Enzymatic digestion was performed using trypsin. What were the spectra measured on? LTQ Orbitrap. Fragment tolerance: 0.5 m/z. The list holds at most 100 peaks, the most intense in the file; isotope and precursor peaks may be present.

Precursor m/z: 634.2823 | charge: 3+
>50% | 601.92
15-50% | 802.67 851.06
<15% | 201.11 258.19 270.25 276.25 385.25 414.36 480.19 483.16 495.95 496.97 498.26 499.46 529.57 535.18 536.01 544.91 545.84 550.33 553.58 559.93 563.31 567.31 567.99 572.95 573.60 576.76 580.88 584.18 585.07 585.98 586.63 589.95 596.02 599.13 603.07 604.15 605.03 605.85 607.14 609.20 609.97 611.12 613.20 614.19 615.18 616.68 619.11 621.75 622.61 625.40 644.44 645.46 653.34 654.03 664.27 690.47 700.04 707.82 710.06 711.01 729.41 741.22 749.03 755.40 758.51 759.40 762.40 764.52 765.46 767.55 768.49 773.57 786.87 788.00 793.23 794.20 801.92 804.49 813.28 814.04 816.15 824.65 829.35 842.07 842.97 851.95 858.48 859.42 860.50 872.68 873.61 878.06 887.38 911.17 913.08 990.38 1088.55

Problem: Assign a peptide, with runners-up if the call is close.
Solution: {"SLS[Phospho]DISLDYHREEEK": 0.99}

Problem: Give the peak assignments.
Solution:
| m/z | ion |
|---|---|
| 495.95 | y7++ |
| 498.26 | b5-H3PO4 |
| 535.18 | y13-H3PO4+++ |
| 553.58 | y8++ |
| 596.02 | b5 |
| 601.92 | parent-H3PO4+++ |
| 609.97 | y9++ |
| 653.34 | y10++ |
| 710.06 | y11++ |
| 764.52 | b13-H3PO4++ |
| 767.55 | y12++ |
| 801.92 | y13-H3PO4++ |
| 842.07 | y13-H2O++ |
| 851.06 | y13++ |

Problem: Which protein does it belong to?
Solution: DUF1677 family protein (DUF1677) (AXX17_At1g74600, A0A178WAP4), residues 30 to 44; number of other genes with the same peptide: 1.

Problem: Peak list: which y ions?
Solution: y7, y8, y9, y10, y11, y12 and y13.

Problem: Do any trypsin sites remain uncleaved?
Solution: Cleavage did not occur after R11; the total is 1.